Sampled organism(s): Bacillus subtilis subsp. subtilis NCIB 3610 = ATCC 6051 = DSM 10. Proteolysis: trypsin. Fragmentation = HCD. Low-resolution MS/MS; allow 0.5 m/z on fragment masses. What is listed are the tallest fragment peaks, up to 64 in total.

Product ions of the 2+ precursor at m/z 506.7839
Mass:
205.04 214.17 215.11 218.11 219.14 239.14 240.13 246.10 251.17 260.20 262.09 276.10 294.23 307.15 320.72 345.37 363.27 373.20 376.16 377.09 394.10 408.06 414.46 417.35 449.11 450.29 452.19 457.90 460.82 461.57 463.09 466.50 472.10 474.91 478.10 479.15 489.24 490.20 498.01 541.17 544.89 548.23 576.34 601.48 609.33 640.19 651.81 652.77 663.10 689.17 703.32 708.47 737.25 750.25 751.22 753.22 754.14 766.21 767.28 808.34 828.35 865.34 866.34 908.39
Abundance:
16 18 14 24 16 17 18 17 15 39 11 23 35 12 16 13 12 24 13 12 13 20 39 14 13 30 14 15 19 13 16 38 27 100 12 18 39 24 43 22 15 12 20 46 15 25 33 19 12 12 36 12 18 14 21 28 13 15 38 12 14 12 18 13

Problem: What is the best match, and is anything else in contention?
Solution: M[+15.9949]GAQHVIIK
Confidence in the match: 99%
Alternatives: none

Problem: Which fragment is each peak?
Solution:
* 205.04 = b2
* 260.20 = y2
* 276.10 = b3
* 373.20 = y3
* 472.10 = y4
* 498.01 = precursor-H2O++
* 541.17 = b5
* 609.33 = y5
* 640.19 = b6
* 737.25 = y6
* 753.22 = b7
* 754.14 = b7 M+1
* 808.34 = y7
* 865.34 = y8
* 866.34 = b8

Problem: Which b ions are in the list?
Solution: b2, b3, b5, b6, b7 and b8.